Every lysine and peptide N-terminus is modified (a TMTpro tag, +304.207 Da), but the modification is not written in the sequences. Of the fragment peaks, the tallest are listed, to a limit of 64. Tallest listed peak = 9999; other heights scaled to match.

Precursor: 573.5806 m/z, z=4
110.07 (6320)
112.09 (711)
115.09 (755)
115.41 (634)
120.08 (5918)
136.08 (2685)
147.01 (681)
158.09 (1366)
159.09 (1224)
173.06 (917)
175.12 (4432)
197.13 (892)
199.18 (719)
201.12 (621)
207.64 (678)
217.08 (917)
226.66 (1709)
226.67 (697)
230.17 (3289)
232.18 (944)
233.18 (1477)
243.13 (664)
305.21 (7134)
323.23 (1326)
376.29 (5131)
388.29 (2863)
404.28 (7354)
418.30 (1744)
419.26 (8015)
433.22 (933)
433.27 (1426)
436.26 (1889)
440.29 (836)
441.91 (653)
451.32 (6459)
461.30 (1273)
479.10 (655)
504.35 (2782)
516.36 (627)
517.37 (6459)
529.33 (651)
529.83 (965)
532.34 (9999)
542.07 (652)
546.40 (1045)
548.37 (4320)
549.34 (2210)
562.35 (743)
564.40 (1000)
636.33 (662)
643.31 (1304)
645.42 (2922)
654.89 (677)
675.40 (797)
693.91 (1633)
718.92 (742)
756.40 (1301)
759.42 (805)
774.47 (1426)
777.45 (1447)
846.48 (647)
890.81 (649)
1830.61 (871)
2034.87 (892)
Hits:
#1 NLIEMSELEIKHAR (prob. 99%)
Calculated monoisotopic mass: 2290.2964 Da | Mass error: -1.4 ppm | Matched intensity: 36% | Backbone bonds with an ion: 7 of 13 | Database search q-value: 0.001 | Protein's organism: Homo sapiens | Residues whose order the peaks leave open: S6-L8, E9-A13
Fragment matches:
532.34 b2
419.26 b1
305.21 whole tag
110.07 imm. H
175.12 y1
645.42 b3
504.35 a2
693.91 y9^2+
774.47 b4
158.09 y1-NH3
759.42 y10^2+
112.09 imm. R-NH3
529.33 y6^2+

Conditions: Organism: Homo sapiens. Recorded for this sample: strain: LNCaP; material: nuclear lysate. The proteins were cleaved with trypsin. The fragmentation method was HCD, and the measurements were made on Orbitrap Exploris 480.